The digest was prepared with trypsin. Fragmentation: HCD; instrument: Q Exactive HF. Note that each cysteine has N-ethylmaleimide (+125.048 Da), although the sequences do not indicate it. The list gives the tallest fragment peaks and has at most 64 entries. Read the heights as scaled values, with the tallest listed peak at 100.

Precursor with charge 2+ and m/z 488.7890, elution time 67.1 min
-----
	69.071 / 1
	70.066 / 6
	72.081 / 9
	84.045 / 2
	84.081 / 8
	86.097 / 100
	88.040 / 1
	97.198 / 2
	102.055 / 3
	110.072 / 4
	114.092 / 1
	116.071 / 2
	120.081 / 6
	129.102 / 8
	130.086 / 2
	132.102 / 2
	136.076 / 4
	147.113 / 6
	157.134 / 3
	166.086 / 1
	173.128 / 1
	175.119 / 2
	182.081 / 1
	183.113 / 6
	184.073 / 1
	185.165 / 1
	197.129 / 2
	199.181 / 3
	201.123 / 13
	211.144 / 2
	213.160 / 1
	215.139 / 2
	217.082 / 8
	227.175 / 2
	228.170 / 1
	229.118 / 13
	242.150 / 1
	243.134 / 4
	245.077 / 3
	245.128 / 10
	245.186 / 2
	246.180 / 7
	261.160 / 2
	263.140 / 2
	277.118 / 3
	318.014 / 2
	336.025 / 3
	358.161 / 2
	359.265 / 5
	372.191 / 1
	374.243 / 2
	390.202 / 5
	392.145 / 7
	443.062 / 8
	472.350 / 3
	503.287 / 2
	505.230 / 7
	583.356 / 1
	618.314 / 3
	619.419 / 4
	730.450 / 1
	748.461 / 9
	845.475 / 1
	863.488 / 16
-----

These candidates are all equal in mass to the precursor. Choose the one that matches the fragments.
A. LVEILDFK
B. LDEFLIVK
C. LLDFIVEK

Candidate B, LDEFLIVK. A count of matched b and y ions gives 3 for A, 11 for B and 3 for C.

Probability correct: 99%
Identified fragments:
ion	m/z
y1	147.113
y2	246.180
y3	359.265
y4	472.350
y5	619.419
y6	748.461
y7	863.488
b2	229.118
b3	358.161
b4	505.230
b5	618.314
y1-H2O	129.102
y1-NH3	130.086
y2-H2O	228.170
y6-H2O	730.450
y7-H2O	845.475
a2	201.123
internal IV-CO	185.165
internal LI-CO	199.181
internal IV	213.160
internal DE-CO	217.082
internal LI	227.175
internal DE	245.077
internal FL	261.160
internal EF	277.118
internal EFL-H2O	372.191
internal FLI	374.243
internal EFL	390.202
internal DEF	392.145
internal EFLI	503.287
imm V	72.081
imm E-H2O	84.045
imm K-NH3	84.081
imm L/I	86.097
imm D	88.040
imm E	102.055
imm F	120.081